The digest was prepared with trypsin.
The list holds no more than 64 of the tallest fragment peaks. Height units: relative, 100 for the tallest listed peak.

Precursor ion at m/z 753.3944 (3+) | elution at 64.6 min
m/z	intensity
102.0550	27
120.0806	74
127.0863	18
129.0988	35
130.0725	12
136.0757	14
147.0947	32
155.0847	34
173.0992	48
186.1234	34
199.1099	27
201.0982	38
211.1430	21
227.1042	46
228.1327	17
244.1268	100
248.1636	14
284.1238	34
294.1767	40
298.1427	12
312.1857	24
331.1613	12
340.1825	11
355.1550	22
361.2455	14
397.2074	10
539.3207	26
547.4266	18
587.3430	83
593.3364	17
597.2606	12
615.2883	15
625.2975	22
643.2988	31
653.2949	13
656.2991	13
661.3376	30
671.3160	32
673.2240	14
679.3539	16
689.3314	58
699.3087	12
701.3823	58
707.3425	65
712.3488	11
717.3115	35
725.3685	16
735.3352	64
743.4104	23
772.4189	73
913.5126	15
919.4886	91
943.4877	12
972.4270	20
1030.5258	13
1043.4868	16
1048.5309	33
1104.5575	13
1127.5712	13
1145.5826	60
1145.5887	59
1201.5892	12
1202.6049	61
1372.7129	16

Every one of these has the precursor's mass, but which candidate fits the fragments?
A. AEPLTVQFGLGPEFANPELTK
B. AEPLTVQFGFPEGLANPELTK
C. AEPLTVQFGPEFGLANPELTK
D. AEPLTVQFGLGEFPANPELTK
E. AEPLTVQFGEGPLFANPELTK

Option: A; peptide: AEPLTVQFGLGPEFANPELTK.

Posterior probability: 99%
Peak annotations:
102.0550: imm. E
120.0806: imm. F
228.1327: int. GLG
248.1636: y(2)
284.1238: int. GPE
294.1767: y(5) 2+
298.1427: b(3)
361.2455: y(3)
397.2074: int. LGPE
539.3207: int. PLTVQ
587.3430: y(5)
701.3823: y(6)
772.4189: y(7)
919.4886: y(8)
943.4877: b(9)
1030.5258: y(9)-H2O
1048.5309: y(9)
1127.5712: y(10)-H2O
1145.5826: y(10)
1202.6049: y(11)
1372.7129: y(13)